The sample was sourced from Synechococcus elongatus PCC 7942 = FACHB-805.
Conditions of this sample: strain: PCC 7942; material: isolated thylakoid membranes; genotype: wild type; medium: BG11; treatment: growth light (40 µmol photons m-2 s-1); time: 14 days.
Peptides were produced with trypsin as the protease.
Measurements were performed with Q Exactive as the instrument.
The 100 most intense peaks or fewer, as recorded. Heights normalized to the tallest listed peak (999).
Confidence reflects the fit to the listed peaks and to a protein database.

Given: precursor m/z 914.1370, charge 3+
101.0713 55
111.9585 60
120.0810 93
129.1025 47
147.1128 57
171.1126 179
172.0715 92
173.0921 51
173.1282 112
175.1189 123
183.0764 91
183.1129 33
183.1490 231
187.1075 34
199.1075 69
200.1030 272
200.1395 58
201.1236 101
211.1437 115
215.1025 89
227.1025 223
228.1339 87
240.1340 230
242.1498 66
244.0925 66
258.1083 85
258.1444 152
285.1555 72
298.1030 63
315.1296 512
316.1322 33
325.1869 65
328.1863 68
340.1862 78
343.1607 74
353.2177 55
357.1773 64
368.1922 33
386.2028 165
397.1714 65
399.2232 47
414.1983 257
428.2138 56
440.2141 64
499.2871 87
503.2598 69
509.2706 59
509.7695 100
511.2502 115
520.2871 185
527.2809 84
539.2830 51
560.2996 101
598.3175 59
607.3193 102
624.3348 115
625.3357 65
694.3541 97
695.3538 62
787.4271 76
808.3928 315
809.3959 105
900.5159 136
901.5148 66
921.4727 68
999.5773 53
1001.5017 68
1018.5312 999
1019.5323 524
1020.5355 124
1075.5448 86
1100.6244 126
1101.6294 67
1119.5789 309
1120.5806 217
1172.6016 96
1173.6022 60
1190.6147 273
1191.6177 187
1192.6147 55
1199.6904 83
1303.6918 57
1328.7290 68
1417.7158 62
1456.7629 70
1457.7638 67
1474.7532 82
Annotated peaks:
175.1189: y1 +R
520.2871: y4 +PFT
607.3193: y5 +S
694.3541: y6 +S
808.3928: y7 +N
921.4727: y8 +I
1018.5312: y9 +P
509.7695: y9++
1119.5789: y10 +T
1190.6147: y11 +A
1303.6918: y12 +L
1474.7532: y14 +GN
200.1030: b2 +AQ
315.1296: b3 +D
414.1983: b4 +V
527.2809: b5 +I
598.3175: b6 +A
503.2598: y4-NH3
1001.5017: y9-NH3
1172.6016: y11-H2O
1456.7629: y14-H2O
183.0764: b2-NH3
298.1030: b3-NH3
397.1714: b4-NH3
509.2706: b5-H2O
386.2028: a4
499.2871: a5
171.1126: internal-IG
172.0715: internal-NG
173.0921: internal-AT
183.1490: internal-PI-CO
187.1075: internal-DV-CO
199.1075: internal-TP
200.1395: internal-NL-CO
211.1437: internal-PI
215.1025: internal-DV
227.1025: internal-PE
228.1339: internal-NL
244.0925: internal-QD
285.1555: internal-IGN
325.1869: internal-PIN
328.1863: internal-DVI
340.1862: internal-PEI
343.1607: internal-QDV
399.2232: internal-DVIA
511.2502: internal-PEIGN
624.3348: internal-PEIGNL
101.0713: immonium Q
120.0810: immonium F
316.1322: b3 M+1
625.3357: internal-PEIGNL M+1
695.3538: y6 M+1
809.3959: y7 M+1
1019.5323: y9 M+1
1020.5355: y9 M+2
1120.5806: y10 M+1
1173.6022: y11-H2O M+1
1191.6177: y11 M+1
1192.6147: y11 M+2
1457.7638: y14-H2O M+1
Sequences that fit:
1. AQDVIANGGTPEIGNLATPINSSPFTR, firm, 99%
Elemental formula: C118H190N34O41
Precursor error: +2.3 ppm
Share of listed intensity explained: 79%
Cleavages seen: 16 of 26
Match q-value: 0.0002
Protein match: Photosystem I reaction center subunit XI (psaL, P95822)
Precursor neutral mass: 2739.389 Da